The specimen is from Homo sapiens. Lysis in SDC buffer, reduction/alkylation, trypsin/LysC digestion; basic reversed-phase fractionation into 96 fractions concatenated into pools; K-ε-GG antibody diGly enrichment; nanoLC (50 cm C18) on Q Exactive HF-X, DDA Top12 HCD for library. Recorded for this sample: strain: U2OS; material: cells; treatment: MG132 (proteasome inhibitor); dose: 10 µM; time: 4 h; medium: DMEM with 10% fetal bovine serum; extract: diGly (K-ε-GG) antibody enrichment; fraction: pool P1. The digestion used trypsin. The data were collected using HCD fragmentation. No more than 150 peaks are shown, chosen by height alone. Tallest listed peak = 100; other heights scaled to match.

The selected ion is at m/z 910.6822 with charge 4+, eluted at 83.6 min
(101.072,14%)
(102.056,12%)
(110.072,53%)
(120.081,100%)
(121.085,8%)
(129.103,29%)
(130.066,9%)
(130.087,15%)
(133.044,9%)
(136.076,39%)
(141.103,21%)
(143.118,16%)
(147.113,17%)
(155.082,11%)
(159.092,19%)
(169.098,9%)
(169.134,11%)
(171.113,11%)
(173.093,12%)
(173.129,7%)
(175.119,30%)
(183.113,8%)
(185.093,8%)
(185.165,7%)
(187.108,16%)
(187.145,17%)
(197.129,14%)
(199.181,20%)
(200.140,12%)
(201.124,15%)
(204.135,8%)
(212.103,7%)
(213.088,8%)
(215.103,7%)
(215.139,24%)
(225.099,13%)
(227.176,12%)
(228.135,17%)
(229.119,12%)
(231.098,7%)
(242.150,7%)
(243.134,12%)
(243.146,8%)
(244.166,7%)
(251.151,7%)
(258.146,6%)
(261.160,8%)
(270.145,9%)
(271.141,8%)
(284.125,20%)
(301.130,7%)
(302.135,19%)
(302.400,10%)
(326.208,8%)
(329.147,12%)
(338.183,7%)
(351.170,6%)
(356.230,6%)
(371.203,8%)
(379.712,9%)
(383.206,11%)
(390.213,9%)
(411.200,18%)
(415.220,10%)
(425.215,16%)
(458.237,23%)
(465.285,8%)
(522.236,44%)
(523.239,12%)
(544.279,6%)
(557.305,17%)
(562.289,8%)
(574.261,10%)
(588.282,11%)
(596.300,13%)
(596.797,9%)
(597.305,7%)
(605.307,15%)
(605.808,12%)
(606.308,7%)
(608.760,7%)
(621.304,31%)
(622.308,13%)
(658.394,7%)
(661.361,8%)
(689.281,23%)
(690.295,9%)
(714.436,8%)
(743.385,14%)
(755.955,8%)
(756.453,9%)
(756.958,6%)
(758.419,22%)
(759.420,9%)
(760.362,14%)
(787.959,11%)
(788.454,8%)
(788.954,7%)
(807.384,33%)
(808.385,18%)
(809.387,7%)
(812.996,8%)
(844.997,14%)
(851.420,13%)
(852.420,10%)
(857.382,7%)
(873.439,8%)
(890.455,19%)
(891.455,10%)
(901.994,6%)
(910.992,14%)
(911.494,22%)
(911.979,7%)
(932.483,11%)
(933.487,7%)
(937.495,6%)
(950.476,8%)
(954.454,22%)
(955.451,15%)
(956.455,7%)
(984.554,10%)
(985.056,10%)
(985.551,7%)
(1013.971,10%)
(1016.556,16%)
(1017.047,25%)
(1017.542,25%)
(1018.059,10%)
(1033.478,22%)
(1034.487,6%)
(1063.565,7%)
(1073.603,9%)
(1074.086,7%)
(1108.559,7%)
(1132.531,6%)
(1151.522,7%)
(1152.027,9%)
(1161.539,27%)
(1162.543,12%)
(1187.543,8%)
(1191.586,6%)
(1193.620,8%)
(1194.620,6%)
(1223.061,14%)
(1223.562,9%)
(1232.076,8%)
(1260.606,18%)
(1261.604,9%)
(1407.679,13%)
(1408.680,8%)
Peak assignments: 120.081 (Imm-F); 110.072 (Imm-H); 522.236 (y5); 136.076 (Imm-Y); 807.384 (y7); 621.304 (y6); 129.103 (y1-H2O); 458.237 (y5-CH4SO); 954.454 (y8); 284.125 (int DPA); 890.455 (y8-CH4SO); 302.135 (int ATE); 159.092 (Imm-W); 808.385 (y7 M+1); 411.200 (b4); 147.113 (y1); 557.305 (y6-CH4SO); 187.108 (y2-NH3); 130.087 (y1-NH3); 955.451 (y8 M+1); 743.385 (y7-CH4SO); 622.308 (y6 M+1); 523.239 (y5 M+1); 102.056 (Imm-E); 383.206 (a4); 574.261 (b5); 891.455 (y8-CH4SO M+1); 270.145 (int PAT); 1152.027 (b20²⁺ M+1); 271.141 (int VGN); 185.093 (b2-H2O); 121.085 (Imm-F M+1); 204.135 (y2); 1151.522 (b20²⁺); 338.183 (int IHS); 608.760 (b11²⁺); 857.382 (b8); 956.455 (y8 M+2); 809.387 (y7 M+2); 351.170 (y3)
Candidate sequences:
1) TTAHYDPATEEFIIHSPDFEAAK(+114.04)FWVGNM(+15.99)GK	probable
Calculated monoisotopic mass: 3638.6776 Da
Precursor mass error: +6.1 ppm
Matched intensity: 38%
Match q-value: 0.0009
From protein: Peroxisomal acyl-coenzyme A oxidase 3 (ACOX3, O15254)
Location: 172-202
Organism: Homo sapiens
Neutral mass: 3638.700 Da
Order taken from the database: T1-H4, D6-A8, T9-E11, F12-E20, A21-K23, G27-N28